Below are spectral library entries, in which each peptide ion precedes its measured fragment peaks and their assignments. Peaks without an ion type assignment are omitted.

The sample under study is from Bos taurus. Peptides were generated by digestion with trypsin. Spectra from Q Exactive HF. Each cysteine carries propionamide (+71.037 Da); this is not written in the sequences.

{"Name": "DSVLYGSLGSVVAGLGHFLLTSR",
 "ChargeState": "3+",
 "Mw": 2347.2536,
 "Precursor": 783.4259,
 "peaks": [[203.066,0.17,"b2"],[284.124,1.00,"b3-H2O"],[302.134,0.74,"b3"],[363.201,0.13,"y3"],[415.220,0.17,"b4"],[736.440,0.22,"y6"],[757.423,0.26,"y15(2+)"],[885.998,0.31,"y18(2+)"],[930.509,0.51,"y8"],[967.531,0.33,"y19(2+)"],[1100.619,0.37,"y10"],[1171.655,0.60,"y11"],[1270.716,0.41,"y12"]]}
Assignment confidence: 99%